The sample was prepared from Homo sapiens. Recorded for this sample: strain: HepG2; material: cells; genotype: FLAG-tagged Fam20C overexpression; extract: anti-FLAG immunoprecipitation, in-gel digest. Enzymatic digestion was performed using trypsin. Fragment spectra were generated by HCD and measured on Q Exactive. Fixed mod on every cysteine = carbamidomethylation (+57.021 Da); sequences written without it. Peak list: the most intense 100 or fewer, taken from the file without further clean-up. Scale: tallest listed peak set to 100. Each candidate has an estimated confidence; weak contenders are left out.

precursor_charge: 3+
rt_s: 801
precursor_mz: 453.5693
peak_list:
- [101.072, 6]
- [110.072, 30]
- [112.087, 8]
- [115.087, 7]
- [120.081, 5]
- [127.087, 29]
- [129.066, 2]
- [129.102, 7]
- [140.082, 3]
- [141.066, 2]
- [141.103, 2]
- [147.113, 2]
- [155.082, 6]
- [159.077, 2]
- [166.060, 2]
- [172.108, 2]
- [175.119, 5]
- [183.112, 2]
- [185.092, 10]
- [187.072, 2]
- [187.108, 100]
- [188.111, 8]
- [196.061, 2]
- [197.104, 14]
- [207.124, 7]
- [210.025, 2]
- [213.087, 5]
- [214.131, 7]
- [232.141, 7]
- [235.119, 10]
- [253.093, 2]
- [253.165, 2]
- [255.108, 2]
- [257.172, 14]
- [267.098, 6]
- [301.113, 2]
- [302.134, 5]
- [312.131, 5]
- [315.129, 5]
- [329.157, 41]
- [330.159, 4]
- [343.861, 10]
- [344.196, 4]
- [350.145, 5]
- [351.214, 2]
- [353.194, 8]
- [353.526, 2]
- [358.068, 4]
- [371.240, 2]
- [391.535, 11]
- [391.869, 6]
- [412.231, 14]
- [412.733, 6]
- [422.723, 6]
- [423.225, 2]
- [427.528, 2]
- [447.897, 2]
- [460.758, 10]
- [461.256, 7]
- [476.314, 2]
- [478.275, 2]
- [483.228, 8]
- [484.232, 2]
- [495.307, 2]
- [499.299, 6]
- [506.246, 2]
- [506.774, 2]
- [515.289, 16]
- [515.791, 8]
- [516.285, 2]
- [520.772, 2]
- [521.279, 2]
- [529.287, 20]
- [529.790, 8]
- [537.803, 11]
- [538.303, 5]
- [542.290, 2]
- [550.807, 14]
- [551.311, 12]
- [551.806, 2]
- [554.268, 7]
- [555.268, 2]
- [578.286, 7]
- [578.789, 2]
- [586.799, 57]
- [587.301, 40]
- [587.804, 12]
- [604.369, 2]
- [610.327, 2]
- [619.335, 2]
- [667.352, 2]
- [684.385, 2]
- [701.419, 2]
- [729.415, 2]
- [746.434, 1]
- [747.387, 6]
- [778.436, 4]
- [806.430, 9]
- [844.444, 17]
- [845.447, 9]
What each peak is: 101.07 int(GA-CO), 110.07 imm H, 112.09 imm R-NH3, 127.09 int(PG-CO), 129.07 int(GA), 155.08 int(PG), 185.09 int(DP-CO), 187.11 y2, 188.11 y2 isotope, 197.10 b2-NH3, 207.12 int(PH-CO), 213.09 int(DP), 214.13 b2, 235.12 int(PH), 253.09 int(HD), 302.13 y3, 312.13 b3-NH3, 329.16 b3, 330.16 b3 isotope, 350.15 int(PHD), 412.23 b8(2+), 412.73 b8(2+) isotope, 447.90 precursor-NH3(3+), 460.76 b9(2+), 461.26 b9(2+) isotope, 483.23 b5, 484.23 b5 isotope, 495.31 int(PGALR), 506.25 int(RPHD), 506.77 y10-H2O(2+), 520.77 b10-NH3(2+), 521.28 b10-NH3(2+) isotope, 529.29 b10(2+), 529.79 b10(2+) isotope, 554.27 b6, 555.27 b6 isotope, 578.29 b11-NH3(2+), 578.79 b11-NH3(2+) isotope, 586.80 b11(2+), 587.30 b11(2+) isotope, 587.80 b11(2+) 2nd isotope, 667.35 b7, 806.43 b8-NH3
Ranking:
  GRDPGALRPHDPA 0.99
Mods: none
Precursor mass error: +0.7 ppm
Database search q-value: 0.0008
Protein: Extracellular serine/threonine protein kinase FAM20C (FAM20C, Q8IXL6)
Protein positions: 123-135
Protein's organism: Homo sapiens
Precursor neutral mass: 1357.686 Da
Stretches of unproven order: G1-R2, P4-G5, P12-A13